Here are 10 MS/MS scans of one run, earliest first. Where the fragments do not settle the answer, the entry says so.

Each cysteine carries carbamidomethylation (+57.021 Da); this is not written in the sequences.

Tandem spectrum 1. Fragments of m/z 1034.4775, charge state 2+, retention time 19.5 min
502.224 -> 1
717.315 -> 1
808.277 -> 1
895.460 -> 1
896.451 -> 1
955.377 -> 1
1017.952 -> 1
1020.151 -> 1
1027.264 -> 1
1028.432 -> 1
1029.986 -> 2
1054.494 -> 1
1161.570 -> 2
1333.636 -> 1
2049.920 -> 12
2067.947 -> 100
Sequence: QFKDTDGDGVIDKQDACR (prob. 60%)
Identified fragments:
502.224 -> 1 [b4-NH3]
717.315 -> 1 [b6-H2O]
808.277 -> 1 [none]
895.460 -> 1 [none]
896.451 -> 1 [none]
955.377 -> 1 [none]
1017.952 -> 1 [none]
1020.151 -> 1 [none]
1027.264 -> 1 [none]
1028.432 -> 1 [none]
1029.986 -> 2 [none]
1054.494 -> 1 [none]
1161.570 -> 2 [y10]
1333.636 -> 1 [y12]
2049.920 -> 12 [none]
2067.947 -> 100 [precursor]

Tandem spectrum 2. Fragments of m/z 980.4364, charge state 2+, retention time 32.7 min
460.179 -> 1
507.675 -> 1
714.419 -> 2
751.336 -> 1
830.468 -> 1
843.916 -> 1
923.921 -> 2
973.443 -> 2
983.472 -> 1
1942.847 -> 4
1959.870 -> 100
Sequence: NCLAQDEANDDLYYKK (prob. 60%)
Identified fragments:
460.179 -> 1 [none]
507.675 -> 1 [none]
714.419 -> 2 [y5]
751.336 -> 1 [y12 2+]
830.468 -> 1 [none]
843.916 -> 1 [none]
923.921 -> 2 [none]
973.443 -> 2 [none]
983.472 -> 1 [none]
1942.847 -> 4 [none]
1959.870 -> 100 [precursor]

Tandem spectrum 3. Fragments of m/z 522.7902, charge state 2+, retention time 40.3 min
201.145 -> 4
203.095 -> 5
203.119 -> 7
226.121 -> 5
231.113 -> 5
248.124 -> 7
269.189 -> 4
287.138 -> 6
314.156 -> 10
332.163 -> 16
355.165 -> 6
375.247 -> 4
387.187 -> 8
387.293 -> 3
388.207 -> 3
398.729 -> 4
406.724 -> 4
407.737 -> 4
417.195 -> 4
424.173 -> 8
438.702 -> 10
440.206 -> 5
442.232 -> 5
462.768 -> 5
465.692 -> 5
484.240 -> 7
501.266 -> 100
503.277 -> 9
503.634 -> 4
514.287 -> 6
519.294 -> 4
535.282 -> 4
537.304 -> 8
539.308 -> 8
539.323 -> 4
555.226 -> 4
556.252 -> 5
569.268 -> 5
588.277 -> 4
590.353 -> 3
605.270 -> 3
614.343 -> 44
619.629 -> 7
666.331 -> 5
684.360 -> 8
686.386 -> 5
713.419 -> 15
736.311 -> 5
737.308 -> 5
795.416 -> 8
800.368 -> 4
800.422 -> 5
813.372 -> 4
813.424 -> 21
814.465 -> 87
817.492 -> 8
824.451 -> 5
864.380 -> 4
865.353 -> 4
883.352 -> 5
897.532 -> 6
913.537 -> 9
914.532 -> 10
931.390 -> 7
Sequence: MVTVLPQEK (prob. 99%)
Modified residues: none | Intensity explained: 54% | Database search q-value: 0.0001
Identified fragments:
201.145 -> 4 [none]
203.095 -> 5 [none]
203.119 -> 7 [a2]
226.121 -> 5 [none]
231.113 -> 5 [b2]
248.124 -> 7 [none]
269.189 -> 4 [none]
287.138 -> 6 [none]
314.156 -> 10 [b3-H2O]
332.163 -> 16 [b3]
355.165 -> 6 [none]
375.247 -> 4 [none]
387.187 -> 8 [y3-NH3]
387.293 -> 3 [none]
388.207 -> 3 [none]
398.729 -> 4 [y7-H2O 2+]
406.724 -> 4 [none]
407.737 -> 4 [y7 2+]
417.195 -> 4 [none]
424.173 -> 8 [none]
438.702 -> 10 [none]
440.206 -> 5 [none]
442.232 -> 5 [none]
462.768 -> 5 [none]
465.692 -> 5 [none]
484.240 -> 7 [y4-NH3]
501.266 -> 100 [y4]
503.277 -> 9 [none]
503.634 -> 4 [none]
514.287 -> 6 [none]
519.294 -> 4 [none]
535.282 -> 4 [none]
537.304 -> 8 [none]
539.308 -> 8 [none]
539.323 -> 4 [none]
555.226 -> 4 [none]
556.252 -> 5 [none]
569.268 -> 5 [none]
588.277 -> 4 [none]
590.353 -> 3 [none]
605.270 -> 3 [none]
614.343 -> 44 [y5]
619.629 -> 7 [none]
666.331 -> 5 [none]
684.360 -> 8 [none]
686.386 -> 5 [none]
713.419 -> 15 [y6]
736.311 -> 5 [none]
737.308 -> 5 [none]
795.416 -> 8 [none]
800.368 -> 4 [none]
800.422 -> 5 [none]
813.372 -> 4 [none]
813.424 -> 21 [none]
814.465 -> 87 [y7]
817.492 -> 8 [none]
824.451 -> 5 [none]
864.380 -> 4 [none]
865.353 -> 4 [none]
883.352 -> 5 [none]
897.532 -> 6 [none]
913.537 -> 9 [y8]
914.532 -> 10 [y8 13C]
931.390 -> 7 [none]

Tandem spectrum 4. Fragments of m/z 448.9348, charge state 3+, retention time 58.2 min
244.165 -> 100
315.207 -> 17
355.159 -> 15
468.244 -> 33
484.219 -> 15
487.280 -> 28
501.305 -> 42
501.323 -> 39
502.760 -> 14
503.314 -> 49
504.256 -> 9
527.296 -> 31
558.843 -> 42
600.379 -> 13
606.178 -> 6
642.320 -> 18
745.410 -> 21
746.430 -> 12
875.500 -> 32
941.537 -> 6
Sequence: LDKIQFVSGLPK (prob. 90%)
Modified residues: none | Intensity explained: 46% | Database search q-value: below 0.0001
Identified fragments:
244.165 -> 100 [y2]
315.207 -> 17 [none]
355.159 -> 15 [none]
468.244 -> 33 [none]
484.219 -> 15 [none]
487.280 -> 28 [none]
501.305 -> 42 [y5]
501.323 -> 39 [none]
502.760 -> 14 [none]
503.314 -> 49 [none]
504.256 -> 9 [none]
527.296 -> 31 [none]
558.843 -> 42 [y10 2+]
600.379 -> 13 [y6]
606.178 -> 6 [none]
642.320 -> 18 [none]
745.410 -> 21 [b6]
746.430 -> 12 [none]
875.500 -> 32 [y8]
941.537 -> 6 [none]

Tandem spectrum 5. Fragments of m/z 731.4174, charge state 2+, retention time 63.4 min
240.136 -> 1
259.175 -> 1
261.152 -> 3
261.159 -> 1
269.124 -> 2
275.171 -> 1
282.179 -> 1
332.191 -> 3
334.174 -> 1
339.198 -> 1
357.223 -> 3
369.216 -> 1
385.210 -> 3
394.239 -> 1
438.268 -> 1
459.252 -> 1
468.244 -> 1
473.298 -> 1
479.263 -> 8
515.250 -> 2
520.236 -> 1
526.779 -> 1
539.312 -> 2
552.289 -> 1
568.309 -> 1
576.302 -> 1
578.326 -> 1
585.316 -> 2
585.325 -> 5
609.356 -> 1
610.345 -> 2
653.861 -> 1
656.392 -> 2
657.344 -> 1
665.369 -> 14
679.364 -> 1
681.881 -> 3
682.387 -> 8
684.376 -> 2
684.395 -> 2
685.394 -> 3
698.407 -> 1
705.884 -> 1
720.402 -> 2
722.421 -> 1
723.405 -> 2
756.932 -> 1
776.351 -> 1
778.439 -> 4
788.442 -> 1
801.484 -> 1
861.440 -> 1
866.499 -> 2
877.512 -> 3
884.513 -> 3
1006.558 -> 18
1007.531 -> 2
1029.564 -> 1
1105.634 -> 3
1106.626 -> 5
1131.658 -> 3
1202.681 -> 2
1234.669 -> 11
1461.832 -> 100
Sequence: VKEVEVLSVFANK (prob. 99%)
Modified residues: none | Intensity explained: 70% | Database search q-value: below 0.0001 | From protein: Phosphate acetyltransferase (SAMN05444388_10446, A0A1M5M4L0) | Protein positions: 164-176 | Taxon: Flavobacterium johnsoniae
Identified fragments:
240.136 -> 1 [none]
259.175 -> 1 [none]
261.152 -> 3 [none]
261.159 -> 1 [y2]
269.124 -> 2 [none]
275.171 -> 1 [none]
282.179 -> 1 [none]
332.191 -> 3 [y3]
334.174 -> 1 [internal-SVF]
339.198 -> 1 [b3-H2O]
357.223 -> 3 [none]
369.216 -> 1 [none]
385.210 -> 3 [none]
394.239 -> 1 [none]
438.268 -> 1 [b4-H2O]
459.252 -> 1 [none]
468.244 -> 1 [none]
473.298 -> 1 [none]
479.263 -> 8 [y4]
515.250 -> 2 [none]
520.236 -> 1 [none]
526.779 -> 1 [none]
539.312 -> 2 [none]
552.289 -> 1 [none]
568.309 -> 1 [b5-NH3]
576.302 -> 1 [none]
578.326 -> 1 [y5]
585.316 -> 2 [none]
585.325 -> 5 [b5]
609.356 -> 1 [none]
610.345 -> 2 [none]
653.861 -> 1 [none]
656.392 -> 2 [none]
657.344 -> 1 [none]
665.369 -> 14 [y6]
679.364 -> 1 [none]
681.881 -> 3 [y12 2+]
682.387 -> 8 [none]
684.376 -> 2 [none]
684.395 -> 2 [b6]
685.394 -> 3 [none]
698.407 -> 1 [none]
705.884 -> 1 [none]
720.402 -> 2 [none]
722.421 -> 1 [precursor-H2O 2+]
723.405 -> 2 [none]
756.932 -> 1 [none]
776.351 -> 1 [none]
778.439 -> 4 [y7]
788.442 -> 1 [none]
801.484 -> 1 [none]
861.440 -> 1 [none]
866.499 -> 2 [b8-H2O]
877.512 -> 3 [y8]
884.513 -> 3 [b8]
1006.558 -> 18 [y9]
1007.531 -> 2 [none]
1029.564 -> 1 [none]
1105.634 -> 3 [y10]
1106.626 -> 5 [none]
1131.658 -> 3 [none]
1202.681 -> 2 [none]
1234.669 -> 11 [y11]
1461.832 -> 100 [precursor]

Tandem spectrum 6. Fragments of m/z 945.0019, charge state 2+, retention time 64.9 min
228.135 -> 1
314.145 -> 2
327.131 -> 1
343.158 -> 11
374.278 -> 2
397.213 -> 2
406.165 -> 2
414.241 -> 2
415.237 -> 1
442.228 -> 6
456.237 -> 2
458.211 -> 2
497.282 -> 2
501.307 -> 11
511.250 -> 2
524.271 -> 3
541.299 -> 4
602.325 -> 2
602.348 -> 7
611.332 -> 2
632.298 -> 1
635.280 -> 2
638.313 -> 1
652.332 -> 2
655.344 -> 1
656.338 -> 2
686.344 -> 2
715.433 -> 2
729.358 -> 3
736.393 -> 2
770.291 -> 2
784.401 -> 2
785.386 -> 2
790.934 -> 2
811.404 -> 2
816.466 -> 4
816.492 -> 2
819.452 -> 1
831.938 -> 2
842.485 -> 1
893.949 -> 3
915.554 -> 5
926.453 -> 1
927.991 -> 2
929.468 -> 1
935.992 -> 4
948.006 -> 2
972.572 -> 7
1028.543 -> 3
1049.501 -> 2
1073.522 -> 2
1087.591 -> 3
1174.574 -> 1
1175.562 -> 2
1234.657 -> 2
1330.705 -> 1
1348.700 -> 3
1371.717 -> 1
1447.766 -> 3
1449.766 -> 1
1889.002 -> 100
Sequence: LNDVVNFDGVTLTPEKK (prob. 99%)
Modified residues: none | Intensity explained: 72% | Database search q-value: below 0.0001 | From protein: Ribosomal large subunit pseudouridine synthase B (SAMN05444388_101561, A0A1M5GUI8) | Protein positions: 112-128 | Taxon: Flavobacterium johnsoniae
Identified fragments:
228.135 -> 1 [b2]
314.145 -> 2 [none]
327.131 -> 1 [none]
343.158 -> 11 [b3]
374.278 -> 2 [none]
397.213 -> 2 [none]
406.165 -> 2 [none]
414.241 -> 2 [none]
415.237 -> 1 [none]
442.228 -> 6 [b4]
456.237 -> 2 [none]
458.211 -> 2 [none]
497.282 -> 2 [none]
501.307 -> 11 [y4]
511.250 -> 2 [none]
524.271 -> 3 [b5-NH3]
541.299 -> 4 [b5]
602.325 -> 2 [none]
602.348 -> 7 [y5]
611.332 -> 2 [none]
632.298 -> 1 [none]
635.280 -> 2 [none]
638.313 -> 1 [b6-NH3]
652.332 -> 2 [none]
655.344 -> 1 [b6]
656.338 -> 2 [none]
686.344 -> 2 [none]
715.433 -> 2 [y6]
729.358 -> 3 [none]
736.393 -> 2 [none]
770.291 -> 2 [none]
784.401 -> 2 [b7-H2O]
785.386 -> 2 [b7-NH3]
790.934 -> 2 [none]
811.404 -> 2 [none]
816.466 -> 4 [none]
816.492 -> 2 [y7]
819.452 -> 1 [none]
831.938 -> 2 [none]
842.485 -> 1 [none]
893.949 -> 3 [none]
915.554 -> 5 [y8]
926.453 -> 1 [none]
927.991 -> 2 [none]
929.468 -> 1 [none]
935.992 -> 4 [precursor-H2O 2+]
948.006 -> 2 [none]
972.572 -> 7 [y9]
1028.543 -> 3 [none]
1049.501 -> 2 [none]
1073.522 -> 2 [b10]
1087.591 -> 3 [y10]
1174.574 -> 1 [b11]
1175.562 -> 2 [none]
1234.657 -> 2 [y11]
1330.705 -> 1 [y12-H2O]
1348.700 -> 3 [y12]
1371.717 -> 1 [none]
1447.766 -> 3 [y13]
1449.766 -> 1 [none]
1889.002 -> 100 [precursor]

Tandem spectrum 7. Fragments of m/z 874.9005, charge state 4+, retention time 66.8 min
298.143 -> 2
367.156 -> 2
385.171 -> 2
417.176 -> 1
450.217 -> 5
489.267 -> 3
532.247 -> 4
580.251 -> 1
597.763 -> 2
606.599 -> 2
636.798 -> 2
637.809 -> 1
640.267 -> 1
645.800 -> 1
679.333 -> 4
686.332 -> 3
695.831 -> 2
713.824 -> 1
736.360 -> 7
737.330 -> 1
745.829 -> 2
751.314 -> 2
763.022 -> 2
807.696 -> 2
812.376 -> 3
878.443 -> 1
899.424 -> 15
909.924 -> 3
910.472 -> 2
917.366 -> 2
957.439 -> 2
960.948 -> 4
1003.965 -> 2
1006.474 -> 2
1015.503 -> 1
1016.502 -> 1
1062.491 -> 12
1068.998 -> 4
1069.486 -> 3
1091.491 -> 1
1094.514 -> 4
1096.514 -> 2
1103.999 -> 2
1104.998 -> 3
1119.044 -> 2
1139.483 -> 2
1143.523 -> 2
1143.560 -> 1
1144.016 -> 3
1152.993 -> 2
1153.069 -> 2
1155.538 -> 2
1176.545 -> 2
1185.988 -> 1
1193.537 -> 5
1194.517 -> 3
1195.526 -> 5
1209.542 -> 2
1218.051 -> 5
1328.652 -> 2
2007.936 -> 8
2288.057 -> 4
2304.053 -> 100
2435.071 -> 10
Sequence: KTNYTAGYYMPAESTDFNAVEQHGFANIDNK (prob. 90%)
Modified residues: none | Intensity explained: 69% | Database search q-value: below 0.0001
Identified fragments:
298.143 -> 2 [none]
367.156 -> 2 [none]
385.171 -> 2 [internal-PAES]
417.176 -> 1 [none]
450.217 -> 5 [b8 2+]
489.267 -> 3 [y4]
532.247 -> 4 [none]
580.251 -> 1 [none]
597.763 -> 2 [none]
606.599 -> 2 [none]
636.798 -> 2 [y11 2+]
637.809 -> 1 [none]
640.267 -> 1 [none]
645.800 -> 1 [b11 2+]
679.333 -> 4 [b6]
686.332 -> 3 [y12 2+]
695.831 -> 2 [none]
713.824 -> 1 [none]
736.360 -> 7 [b7]
737.330 -> 1 [b13-NH3 2+]
745.829 -> 2 [b13 2+]
751.314 -> 2 [none]
763.022 -> 2 [none]
807.696 -> 2 [none]
812.376 -> 3 [y22 3+]
878.443 -> 1 [y8]
899.424 -> 15 [b8]
909.924 -> 3 [y16 2+]
910.472 -> 2 [none]
917.366 -> 2 [none]
957.439 -> 2 [none]
960.948 -> 4 [none]
1003.965 -> 2 [y18 2+]
1006.474 -> 2 [none]
1015.503 -> 1 [y9]
1016.502 -> 1 [y9 13C]
1062.491 -> 12 [b9]
1068.998 -> 4 [none]
1069.486 -> 3 [none]
1091.491 -> 1 [none]
1094.514 -> 4 [none]
1096.514 -> 2 [none]
1103.999 -> 2 [y20 2+]
1104.998 -> 3 [none]
1119.044 -> 2 [none]
1139.483 -> 2 [none]
1143.523 -> 2 [y21-H2O 2+]
1143.560 -> 1 [y10]
1144.016 -> 3 [y21-NH3 2+]
1152.993 -> 2 [none]
1153.069 -> 2 [none]
1155.538 -> 2 [none]
1176.545 -> 2 [none]
1185.988 -> 1 [none]
1193.537 -> 5 [b10]
1194.517 -> 3 [none]
1195.526 -> 5 [none]
1209.542 -> 2 [y22-NH3 2+]
1218.051 -> 5 [y22 2+]
1328.652 -> 2 [none]
2007.936 -> 8 [none]
2288.057 -> 4 [none]
2304.053 -> 100 [y21]
2435.071 -> 10 [y22]

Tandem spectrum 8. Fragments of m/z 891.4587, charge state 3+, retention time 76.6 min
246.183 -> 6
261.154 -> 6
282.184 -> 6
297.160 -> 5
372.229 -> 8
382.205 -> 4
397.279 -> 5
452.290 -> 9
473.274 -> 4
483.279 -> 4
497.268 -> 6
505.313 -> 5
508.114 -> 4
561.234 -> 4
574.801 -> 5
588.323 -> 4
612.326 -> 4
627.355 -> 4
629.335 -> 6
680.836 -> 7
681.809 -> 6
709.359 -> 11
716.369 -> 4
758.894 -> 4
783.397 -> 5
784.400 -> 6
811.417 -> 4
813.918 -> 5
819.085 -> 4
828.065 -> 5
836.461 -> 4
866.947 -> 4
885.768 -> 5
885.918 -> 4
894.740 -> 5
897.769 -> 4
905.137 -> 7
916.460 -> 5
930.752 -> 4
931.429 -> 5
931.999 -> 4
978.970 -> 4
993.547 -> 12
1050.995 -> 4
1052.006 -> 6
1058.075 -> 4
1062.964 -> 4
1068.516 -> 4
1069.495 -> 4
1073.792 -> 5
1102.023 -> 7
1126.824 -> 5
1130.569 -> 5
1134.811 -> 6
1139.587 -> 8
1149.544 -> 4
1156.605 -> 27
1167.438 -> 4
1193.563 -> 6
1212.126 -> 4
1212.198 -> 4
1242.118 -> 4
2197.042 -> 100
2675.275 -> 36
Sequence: LIGADAAGNPIYVGPDPVLTQFSDNK (prob. 90%)
Modified residues: none | Intensity explained: 22% | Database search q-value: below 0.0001 | From protein: Outer membrane efflux protein (Fjoh_1671, A5FJB2) | Protein positions: 302-327 | Taxon: Flavobacterium johnsoniae
Identified fragments:
246.183 -> 6 [none]
261.154 -> 6 [y2]
282.184 -> 6 [none]
297.160 -> 5 [none]
372.229 -> 8 [none]
382.205 -> 4 [none]
397.279 -> 5 [none]
452.290 -> 9 [none]
473.274 -> 4 [internal-PIYV]
483.279 -> 4 [none]
497.268 -> 6 [none]
505.313 -> 5 [none]
508.114 -> 4 [none]
561.234 -> 4 [none]
574.801 -> 5 [y10 2+]
588.323 -> 4 [none]
612.326 -> 4 [b7]
627.355 -> 4 [internal-PIYVGP]
629.335 -> 6 [none]
680.836 -> 7 [y12 2+]
681.809 -> 6 [none]
709.359 -> 11 [y13 2+]
716.369 -> 4 [none]
758.894 -> 4 [y14 2+]
783.397 -> 5 [b9]
784.400 -> 6 [none]
811.417 -> 4 [none]
813.918 -> 5 [none]
819.085 -> 4 [none]
828.065 -> 5 [none]
836.461 -> 4 [none]
866.947 -> 4 [none]
885.768 -> 5 [precursor-NH3 3+]
885.918 -> 4 [none]
894.740 -> 5 [none]
897.769 -> 4 [none]
905.137 -> 7 [none]
916.460 -> 5 [none]
930.752 -> 4 [none]
931.429 -> 5 [none]
931.999 -> 4 [none]
978.970 -> 4 [none]
993.547 -> 12 [b11]
1050.995 -> 4 [none]
1052.006 -> 6 [none]
1058.075 -> 4 [none]
1062.964 -> 4 [none]
1068.516 -> 4 [none]
1069.495 -> 4 [none]
1073.792 -> 5 [none]
1102.023 -> 7 [none]
1126.824 -> 5 [none]
1130.569 -> 5 [y10-H2O]
1134.811 -> 6 [none]
1139.587 -> 8 [b12-NH3]
1149.544 -> 4 [none]
1156.605 -> 27 [b12]
1167.438 -> 4 [none]
1193.563 -> 6 [none]
1212.126 -> 4 [none]
1212.198 -> 4 [none]
1242.118 -> 4 [none]
2197.042 -> 100 [none]
2675.275 -> 36 [none]

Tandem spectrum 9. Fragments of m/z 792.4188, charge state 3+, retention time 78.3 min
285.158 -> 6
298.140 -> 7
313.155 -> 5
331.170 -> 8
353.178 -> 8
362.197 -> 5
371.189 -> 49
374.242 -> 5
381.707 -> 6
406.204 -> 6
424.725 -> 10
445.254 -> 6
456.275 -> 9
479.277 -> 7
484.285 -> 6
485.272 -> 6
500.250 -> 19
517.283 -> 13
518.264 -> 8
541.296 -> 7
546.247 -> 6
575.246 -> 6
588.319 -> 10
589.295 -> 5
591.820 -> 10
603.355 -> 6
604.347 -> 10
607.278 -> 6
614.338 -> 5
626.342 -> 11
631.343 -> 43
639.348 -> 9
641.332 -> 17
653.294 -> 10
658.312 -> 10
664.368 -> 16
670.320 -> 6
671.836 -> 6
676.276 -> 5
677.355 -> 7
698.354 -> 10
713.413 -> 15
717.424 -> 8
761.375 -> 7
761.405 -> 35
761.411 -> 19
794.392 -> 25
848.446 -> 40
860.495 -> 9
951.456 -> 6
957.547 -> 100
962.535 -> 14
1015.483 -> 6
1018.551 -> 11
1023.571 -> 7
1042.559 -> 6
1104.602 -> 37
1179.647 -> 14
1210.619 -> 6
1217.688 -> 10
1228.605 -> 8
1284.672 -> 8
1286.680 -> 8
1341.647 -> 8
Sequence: DTIIANKPEVEFGISPFGVWR (prob. 90%)
Modified residues: none | Intensity explained: 15% | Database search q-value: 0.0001
Identified fragments:
285.158 -> 6 [none]
298.140 -> 7 [none]
313.155 -> 5 [none]
331.170 -> 8 [none]
353.178 -> 8 [none]
362.197 -> 5 [none]
371.189 -> 49 [none]
374.242 -> 5 [none]
381.707 -> 6 [none]
406.204 -> 6 [none]
424.725 -> 10 [y7 2+]
445.254 -> 6 [none]
456.275 -> 9 [none]
479.277 -> 7 [none]
484.285 -> 6 [none]
485.272 -> 6 [none]
500.250 -> 19 [none]
517.283 -> 13 [y4]
518.264 -> 8 [none]
541.296 -> 7 [b10 2+]
546.247 -> 6 [none]
575.246 -> 6 [none]
588.319 -> 10 [none]
589.295 -> 5 [none]
591.820 -> 10 [none]
603.355 -> 6 [none]
604.347 -> 10 [none]
607.278 -> 6 [none]
614.338 -> 5 [none]
626.342 -> 11 [none]
631.343 -> 43 [none]
639.348 -> 9 [none]
641.332 -> 17 [none]
653.294 -> 10 [none]
658.312 -> 10 [none]
664.368 -> 16 [y5]
670.320 -> 6 [none]
671.836 -> 6 [none]
676.276 -> 5 [none]
677.355 -> 7 [none]
698.354 -> 10 [none]
713.413 -> 15 [none]
717.424 -> 8 [none]
761.375 -> 7 [none]
761.405 -> 35 [none]
761.411 -> 19 [y6]
794.392 -> 25 [none]
848.446 -> 40 [y7]
860.495 -> 9 [none]
951.456 -> 6 [none]
957.547 -> 100 [none]
962.535 -> 14 [none]
1015.483 -> 6 [none]
1018.551 -> 11 [y9]
1023.571 -> 7 [none]
1042.559 -> 6 [none]
1104.602 -> 37 [none]
1179.647 -> 14 [none]
1210.619 -> 6 [b11]
1217.688 -> 10 [none]
1228.605 -> 8 [none]
1284.672 -> 8 [none]
1286.680 -> 8 [none]
1341.647 -> 8 [none]

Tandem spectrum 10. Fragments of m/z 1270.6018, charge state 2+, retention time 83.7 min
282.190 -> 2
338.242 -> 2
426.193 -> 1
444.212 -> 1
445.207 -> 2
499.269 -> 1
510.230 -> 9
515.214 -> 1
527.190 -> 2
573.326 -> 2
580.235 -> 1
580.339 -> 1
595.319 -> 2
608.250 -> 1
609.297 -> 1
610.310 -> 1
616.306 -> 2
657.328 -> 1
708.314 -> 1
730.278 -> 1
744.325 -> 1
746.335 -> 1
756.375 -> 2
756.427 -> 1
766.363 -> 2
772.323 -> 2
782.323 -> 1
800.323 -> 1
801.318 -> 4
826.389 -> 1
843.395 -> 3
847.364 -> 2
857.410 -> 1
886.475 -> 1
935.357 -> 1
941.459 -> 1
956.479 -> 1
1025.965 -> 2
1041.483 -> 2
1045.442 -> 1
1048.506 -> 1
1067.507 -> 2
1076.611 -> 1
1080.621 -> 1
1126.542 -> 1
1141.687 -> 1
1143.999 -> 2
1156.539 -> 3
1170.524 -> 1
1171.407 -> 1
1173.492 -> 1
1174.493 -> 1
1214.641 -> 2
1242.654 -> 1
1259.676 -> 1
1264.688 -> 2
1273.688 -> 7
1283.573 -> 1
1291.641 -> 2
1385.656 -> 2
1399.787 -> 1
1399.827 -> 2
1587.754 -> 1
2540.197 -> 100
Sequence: VTAGDWNVIVEDDIQEFVGYDR (prob. 90%)
Modified residues: none | Intensity explained: 59% | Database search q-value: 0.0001 | From protein: Alanine--tRNA ligase (alaS, A5FIP9) | Protein positions: 454-475 | Taxon: Flavobacterium johnsoniae
Identified fragments:
282.190 -> 2 [none]
338.242 -> 2 [none]
426.193 -> 1 [b5-H2O]
444.212 -> 1 [b5]
445.207 -> 2 [none]
499.269 -> 1 [none]
510.230 -> 9 [y4]
515.214 -> 1 [none]
527.190 -> 2 [none]
573.326 -> 2 [none]
580.235 -> 1 [none]
580.339 -> 1 [none]
595.319 -> 2 [none]
608.250 -> 1 [none]
609.297 -> 1 [y5]
610.310 -> 1 [none]
616.306 -> 2 [none]
657.328 -> 1 [none]
708.314 -> 1 [none]
730.278 -> 1 [none]
744.325 -> 1 [b7]
746.335 -> 1 [none]
756.375 -> 2 [y6]
756.427 -> 1 [none]
766.363 -> 2 [none]
772.323 -> 2 [none]
782.323 -> 1 [none]
800.323 -> 1 [none]
801.318 -> 4 [none]
826.389 -> 1 [none]
843.395 -> 3 [b8]
847.364 -> 2 [none]
857.410 -> 1 [none]
886.475 -> 1 [none]
935.357 -> 1 [none]
941.459 -> 1 [none]
956.479 -> 1 [b9]
1025.965 -> 2 [none]
1041.483 -> 2 [none]
1045.442 -> 1 [none]
1048.506 -> 1 [none]
1067.507 -> 2 [none]
1076.611 -> 1 [none]
1080.621 -> 1 [none]
1126.542 -> 1 [y9]
1141.687 -> 1 [none]
1143.999 -> 2 [none]
1156.539 -> 3 [none]
1170.524 -> 1 [y20 2+]
1171.407 -> 1 [none]
1173.492 -> 1 [none]
1174.493 -> 1 [none]
1214.641 -> 2 [none]
1242.654 -> 1 [none]
1259.676 -> 1 [none]
1264.688 -> 2 [none]
1273.688 -> 7 [none]
1283.573 -> 1 [none]
1291.641 -> 2 [none]
1385.656 -> 2 [none]
1399.787 -> 1 [none]
1399.827 -> 2 [none]
1587.754 -> 1 [none]
2540.197 -> 100 [precursor]

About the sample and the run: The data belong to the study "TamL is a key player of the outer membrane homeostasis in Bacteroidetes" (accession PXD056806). The sample was prepared from Flavobacterium johnsoniae. Sample details: medium: CYE medium. Cleavage enzyme: trypsin. Mass spectrometer: timsTOF Pro.